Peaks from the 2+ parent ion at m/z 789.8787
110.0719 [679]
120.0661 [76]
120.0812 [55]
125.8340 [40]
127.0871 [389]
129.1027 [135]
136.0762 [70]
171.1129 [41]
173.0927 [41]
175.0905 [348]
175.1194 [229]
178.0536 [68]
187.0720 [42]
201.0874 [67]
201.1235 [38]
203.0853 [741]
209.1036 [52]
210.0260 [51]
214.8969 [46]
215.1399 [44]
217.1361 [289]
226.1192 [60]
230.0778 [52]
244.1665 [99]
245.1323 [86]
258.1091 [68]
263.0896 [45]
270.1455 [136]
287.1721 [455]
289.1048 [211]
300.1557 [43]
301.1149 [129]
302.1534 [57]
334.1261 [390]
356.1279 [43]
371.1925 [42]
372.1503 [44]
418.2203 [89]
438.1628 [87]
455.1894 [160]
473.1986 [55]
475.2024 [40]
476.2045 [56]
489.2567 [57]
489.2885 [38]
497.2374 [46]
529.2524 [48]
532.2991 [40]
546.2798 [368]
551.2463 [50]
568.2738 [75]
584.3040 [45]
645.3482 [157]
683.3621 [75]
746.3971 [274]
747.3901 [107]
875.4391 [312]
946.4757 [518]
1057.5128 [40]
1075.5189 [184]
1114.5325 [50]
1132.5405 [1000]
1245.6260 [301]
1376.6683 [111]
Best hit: AMMLGEAETVGAGWR
Probability correct: 99%
Runners-up: none found
Mods: none | Molecular formula: C67H107N19O21S2 | Calculated monoisotopic mass: 1577.7330 Da | Mass error: +6.2 ppm | Share of listed intensity explained: 61% | Bonds covered: 12 of 14 | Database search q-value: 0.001 | Protein: Putative Zn-dependent peptidase, M16 family (NITINOP_1393, A0A0S4KSW6) | Location: 397-411 | Organism: Candidatus Nitrospira
Peak annotations:
m/z 171.11: LG internal
m/z 173.09: EA-CO internal
m/z 175.09: a2
m/z 175.12: y1
m/z 187.07: GE internal
m/z 201.09: EA internal
m/z 201.12: TV internal
m/z 203.09: b2
m/z 217.14: ML-CO internal
m/z 245.13: ML internal
m/z 258.11: GEA internal
m/z 263.09: MM internal
m/z 300.16: LGE internal
m/z 302.15: MLG internal
m/z 334.13: b3
m/z 371.19: LGEA internal
m/z 418.22: y3
m/z 489.26: y4
m/z 529.25: y5-NH3
m/z 546.28: y5
m/z 645.35: y6
m/z 746.40: y7
m/z 875.44: y8
m/z 946.48: y9
m/z 1057.51: y10-H2O
m/z 1075.52: y10
m/z 1114.53: y11-H2O
m/z 1132.54: y11
m/z 1245.63: y12
m/z 1376.67: y13

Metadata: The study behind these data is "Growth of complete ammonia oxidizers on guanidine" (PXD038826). The sample was taken from Candidatus Nitrospira inopinata. Digestion: trypsin. Spectra from Q Exactive HF, fragmentation method HCD.